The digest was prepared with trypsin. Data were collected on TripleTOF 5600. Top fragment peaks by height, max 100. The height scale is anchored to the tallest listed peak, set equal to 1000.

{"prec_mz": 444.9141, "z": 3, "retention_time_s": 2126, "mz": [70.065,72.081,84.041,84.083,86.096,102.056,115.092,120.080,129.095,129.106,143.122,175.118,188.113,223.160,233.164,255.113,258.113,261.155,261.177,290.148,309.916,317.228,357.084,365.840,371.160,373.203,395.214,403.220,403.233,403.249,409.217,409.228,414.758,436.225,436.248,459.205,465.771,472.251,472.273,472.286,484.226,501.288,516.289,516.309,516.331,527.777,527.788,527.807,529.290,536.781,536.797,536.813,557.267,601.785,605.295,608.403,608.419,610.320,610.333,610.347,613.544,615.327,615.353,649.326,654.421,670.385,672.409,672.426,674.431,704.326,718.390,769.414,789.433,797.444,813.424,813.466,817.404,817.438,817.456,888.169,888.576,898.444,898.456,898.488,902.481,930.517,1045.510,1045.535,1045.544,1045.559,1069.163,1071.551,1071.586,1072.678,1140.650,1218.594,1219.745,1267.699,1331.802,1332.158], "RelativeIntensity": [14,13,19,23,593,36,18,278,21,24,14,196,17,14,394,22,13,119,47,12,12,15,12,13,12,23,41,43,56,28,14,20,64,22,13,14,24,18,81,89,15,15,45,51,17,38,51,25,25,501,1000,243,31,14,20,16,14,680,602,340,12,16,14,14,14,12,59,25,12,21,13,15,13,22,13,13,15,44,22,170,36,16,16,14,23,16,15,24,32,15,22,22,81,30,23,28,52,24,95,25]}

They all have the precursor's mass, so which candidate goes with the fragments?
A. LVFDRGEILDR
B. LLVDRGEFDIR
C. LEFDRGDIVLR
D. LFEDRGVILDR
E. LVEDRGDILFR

The answer is LFEDRGVILDR, option D. Matched b and y ions per candidate: 8 for A, 5 for B, 6 for C, 12 for D and 3 for E.

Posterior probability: 0.99
Identified fragments: y1 = 175.12, y2 = 290.15, y3 = 403.23, y4 = 516.31, y6 = 672.41, y7^2 = 414.76, y8^2 = 472.27, y9^2 = 536.80, y10^2 = 610.32, b2 = 261.16, b7 = 817.44, b7^2 = 409.22, b8 = 930.52, y9-H2O^2 = 527.79, a2 = 233.16, a7 = 789.43, Imm-V = 72.08, Imm-L/I = 86.10, Imm-E = 102.06, Imm-F = 120.08